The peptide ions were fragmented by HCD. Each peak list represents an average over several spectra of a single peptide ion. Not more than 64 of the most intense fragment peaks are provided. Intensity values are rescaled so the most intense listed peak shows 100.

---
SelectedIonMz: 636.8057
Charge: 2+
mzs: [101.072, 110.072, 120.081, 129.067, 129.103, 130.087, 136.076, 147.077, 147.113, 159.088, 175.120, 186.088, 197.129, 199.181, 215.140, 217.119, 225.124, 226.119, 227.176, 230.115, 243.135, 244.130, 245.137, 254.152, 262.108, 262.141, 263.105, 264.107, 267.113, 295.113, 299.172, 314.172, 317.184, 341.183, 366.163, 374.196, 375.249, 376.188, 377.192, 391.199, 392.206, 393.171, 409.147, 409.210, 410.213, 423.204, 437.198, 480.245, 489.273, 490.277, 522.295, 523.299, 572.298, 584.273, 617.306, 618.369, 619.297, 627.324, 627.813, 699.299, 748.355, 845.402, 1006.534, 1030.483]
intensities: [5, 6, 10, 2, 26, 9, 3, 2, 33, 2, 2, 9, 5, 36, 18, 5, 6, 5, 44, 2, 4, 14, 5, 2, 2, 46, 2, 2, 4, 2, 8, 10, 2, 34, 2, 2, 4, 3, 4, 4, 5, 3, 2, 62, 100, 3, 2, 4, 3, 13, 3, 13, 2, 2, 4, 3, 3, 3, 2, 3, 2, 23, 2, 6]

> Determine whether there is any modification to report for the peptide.
No.

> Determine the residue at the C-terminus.
Lysine (K).

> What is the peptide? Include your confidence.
{"ELGQPMHAFDK": "near certain, 99%"}

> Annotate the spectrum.
101.072 imm. Q; 110.072 imm. H; 120.081 imm. F; 129.103 y1-H2O; 130.087 y1-NH3; 147.113 y1; 186.088 internal-GQ; 215.140 a2; 225.124 b2-H2O; 226.119 internal-QP; 243.135 b2; 244.130 y2-H2O; 245.137 y2-H2O isotope; 262.141 y2; 263.105 internal-FD; 299.172 internal-LGQ; 366.163 y6-NH3(2+); 391.199 y3-H2O; 409.210 y3; 423.204 y7(2+); 437.198 internal-PMHA; 480.245 y4; 584.273 internal-PMHAF; 617.306 y5; 699.299 internal-PMHAFD; 748.355 y6; 845.402 y7; 1030.483 y9

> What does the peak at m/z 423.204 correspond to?
At m/z 423.204: y7(2+), corresponding to the last 7 residues (PMHAFDK), charge 2+.

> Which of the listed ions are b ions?
b2.

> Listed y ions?
y1, y2, y3, y4, y5, y6, y7 and y9.

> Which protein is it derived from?
Phenylalanine--tRNA ligase beta subunit (pheT, P07395), residues 259 to 269.